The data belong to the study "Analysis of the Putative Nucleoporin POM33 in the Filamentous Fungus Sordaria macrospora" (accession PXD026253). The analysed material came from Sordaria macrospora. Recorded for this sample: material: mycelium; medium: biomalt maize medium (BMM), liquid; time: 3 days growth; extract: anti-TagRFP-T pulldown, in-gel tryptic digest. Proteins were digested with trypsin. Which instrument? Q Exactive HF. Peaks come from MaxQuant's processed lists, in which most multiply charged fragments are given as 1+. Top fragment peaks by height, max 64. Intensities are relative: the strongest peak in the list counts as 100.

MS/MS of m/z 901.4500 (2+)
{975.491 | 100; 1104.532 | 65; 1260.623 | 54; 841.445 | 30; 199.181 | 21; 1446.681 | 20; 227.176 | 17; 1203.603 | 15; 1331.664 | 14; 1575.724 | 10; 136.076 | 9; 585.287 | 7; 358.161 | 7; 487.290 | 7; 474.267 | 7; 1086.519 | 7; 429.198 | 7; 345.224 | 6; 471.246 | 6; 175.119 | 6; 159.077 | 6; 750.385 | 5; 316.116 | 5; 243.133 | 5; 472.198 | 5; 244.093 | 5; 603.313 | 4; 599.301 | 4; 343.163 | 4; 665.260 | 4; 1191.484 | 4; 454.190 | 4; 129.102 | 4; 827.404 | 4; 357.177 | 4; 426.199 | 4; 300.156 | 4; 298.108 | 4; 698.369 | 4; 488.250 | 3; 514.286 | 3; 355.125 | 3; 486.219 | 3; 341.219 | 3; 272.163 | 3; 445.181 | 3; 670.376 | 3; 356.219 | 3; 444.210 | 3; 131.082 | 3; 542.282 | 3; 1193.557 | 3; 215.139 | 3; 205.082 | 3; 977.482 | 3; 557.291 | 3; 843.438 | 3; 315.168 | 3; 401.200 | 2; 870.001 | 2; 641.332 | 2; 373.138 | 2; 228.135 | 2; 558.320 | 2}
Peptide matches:
1. LLEDAGVEPQFEEGIR: 0.99
Elemental formula: C79H124N20O28
Precursor mass error: -2.2 ppm
Explained intensity: 76%
Backbone bonds with an ion: 12 of 15
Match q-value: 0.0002
Taxon: Sordaria macrospora
Measured neutral mass: 1800.885 Da
Residues whose order the peaks leave open: P9-Q10, G14-I15
Fragment matches:
175.119: y1
345.224: y3
474.267: y4
603.313: y5
750.385: y6
975.491: y8
488.250: y8++
1104.532: y9
1203.603: y10
1260.623: y11
1331.664: y12
1446.681: y13
1575.724: y14
227.176: b2
356.219: b3
471.246: b4
542.282: b5
599.301: b6
698.369: b7
1086.519: y9-H2O
199.181: a2
514.286: a5
670.376: a7
215.139: internal LE-CO
228.135: internal AGV
243.133: internal LE
244.093: internal DAG
300.156: internal EGI
316.116: internal EDA
343.163: internal DAGV
357.177: internal AGVE
358.161: internal LED
373.138: internal EDAG
429.198: internal LEDA